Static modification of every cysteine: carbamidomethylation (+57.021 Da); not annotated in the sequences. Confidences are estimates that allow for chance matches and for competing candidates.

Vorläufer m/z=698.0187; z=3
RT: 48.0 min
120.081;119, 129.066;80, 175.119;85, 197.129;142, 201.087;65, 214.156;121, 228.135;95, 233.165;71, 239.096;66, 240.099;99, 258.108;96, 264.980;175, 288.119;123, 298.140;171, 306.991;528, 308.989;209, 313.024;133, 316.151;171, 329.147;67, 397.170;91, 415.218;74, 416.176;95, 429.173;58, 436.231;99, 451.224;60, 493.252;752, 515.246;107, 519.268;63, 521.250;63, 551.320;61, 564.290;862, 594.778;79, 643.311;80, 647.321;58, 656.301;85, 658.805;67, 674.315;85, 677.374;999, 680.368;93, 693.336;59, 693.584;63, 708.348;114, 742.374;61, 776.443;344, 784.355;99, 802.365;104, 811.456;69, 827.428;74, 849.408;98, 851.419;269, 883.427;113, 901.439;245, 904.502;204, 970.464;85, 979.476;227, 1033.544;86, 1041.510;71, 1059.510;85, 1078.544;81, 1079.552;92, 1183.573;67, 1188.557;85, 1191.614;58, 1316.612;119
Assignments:
* 175.119 = y1 +R
* 436.231 = y3 +FN
* 493.252 = y4 +G
* 564.290 = y5 +A
* 677.374 = y6 +I
* 776.443 = y7 +V
* 904.502 = y8 +Q
* 1033.544 = y9 +E
* 1191.614 = y11 +SA
* 674.315 = b8
* 802.365 = b10 +GA
* 901.439 = b11 +V
* 451.224 = b11++
* 1059.510 = b13 +SA
* 1188.557 = b14 +E
* 594.778 = b14++
* 1316.612 = b15 +Q
* 658.805 = b15++
* 708.348 = b16++ +V
* 656.301 = b8-H2O
* 329.147 = b8-NH3++
* 784.355 = b10-H2O
* 883.427 = b11-H2O
* 970.464 = b12-H2O
* 521.250 = b13-H2O++
* 129.066 = internal GA
* 201.087 = internal AE
* 228.135 = internal QV
* 240.099 = internal EQ-H2O
* 258.108 = internal EQ
* 288.119 = internal SAE
* 416.176 = internal SAEQ
* 120.081 = imm. F
Candidate: (+42.01)-SSGSGAGKGAVSAEQVIAGFNR
Assignment confidence: 98%
Other candidates: none close
Modified residues: acetylation on the N-terminus
Monoisotopic mass: 2091.0345 Da
Explained intensity: 61%
Backbone bonds with an ion: 11 of 21
Source protein: Prefoldin subunit 2 (PFDN2, Q9UHV9)
Protein's organism: Homo sapiens
Neutral mass: 2091.034 Da

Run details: Material from Homo sapiens was analysed. The proteins had been digested by trypsin. Fragmentation by HCD.